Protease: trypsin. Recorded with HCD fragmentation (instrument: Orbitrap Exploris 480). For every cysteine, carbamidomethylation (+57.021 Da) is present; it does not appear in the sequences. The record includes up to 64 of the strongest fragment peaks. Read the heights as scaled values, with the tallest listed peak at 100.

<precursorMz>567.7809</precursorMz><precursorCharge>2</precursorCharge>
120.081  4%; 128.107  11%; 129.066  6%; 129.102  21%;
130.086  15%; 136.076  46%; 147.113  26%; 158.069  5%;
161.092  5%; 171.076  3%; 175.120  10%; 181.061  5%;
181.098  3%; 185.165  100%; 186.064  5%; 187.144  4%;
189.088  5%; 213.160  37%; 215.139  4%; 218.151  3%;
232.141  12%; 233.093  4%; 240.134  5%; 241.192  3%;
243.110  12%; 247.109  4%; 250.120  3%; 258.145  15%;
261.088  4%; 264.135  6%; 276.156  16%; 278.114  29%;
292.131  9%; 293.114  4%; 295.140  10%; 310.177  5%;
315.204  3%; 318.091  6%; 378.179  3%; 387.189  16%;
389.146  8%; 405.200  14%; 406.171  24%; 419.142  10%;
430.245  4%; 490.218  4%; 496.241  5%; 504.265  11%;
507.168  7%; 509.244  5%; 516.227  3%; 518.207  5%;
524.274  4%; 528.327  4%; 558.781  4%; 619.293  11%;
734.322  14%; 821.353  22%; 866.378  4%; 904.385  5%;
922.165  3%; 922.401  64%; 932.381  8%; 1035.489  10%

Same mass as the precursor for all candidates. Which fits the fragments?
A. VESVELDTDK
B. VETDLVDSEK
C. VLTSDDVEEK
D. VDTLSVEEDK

Answer C: VLTSDDVEEK. b and y ions that find a matching peak: 2 for A, 3 for B, 10 for C and 3 for D.

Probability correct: 99%
Matched peaks: 129.102 -> y1-H2O, 130.086 -> y1-NH3, 147.113 -> y1, 161.092 -> internal TS-CO, 171.076 -> internal TS-H2O, 185.165 -> a2, 187.144 -> internal LT-CO, 189.088 -> internal TS, 213.160 -> b2, 215.139 -> internal LT, 258.145 -> y2-H2O, 276.156 -> y2, 318.091 -> internal SDD, 387.189 -> y3-H2O, 405.200 -> y3, 419.142 -> internal TSDD, 504.265 -> y4, 509.244 -> y9-H2O^2, 619.293 -> y5, 734.322 -> y6, 821.353 -> y7, 904.385 -> y8-H2O, 922.401 -> y8, 1035.489 -> y9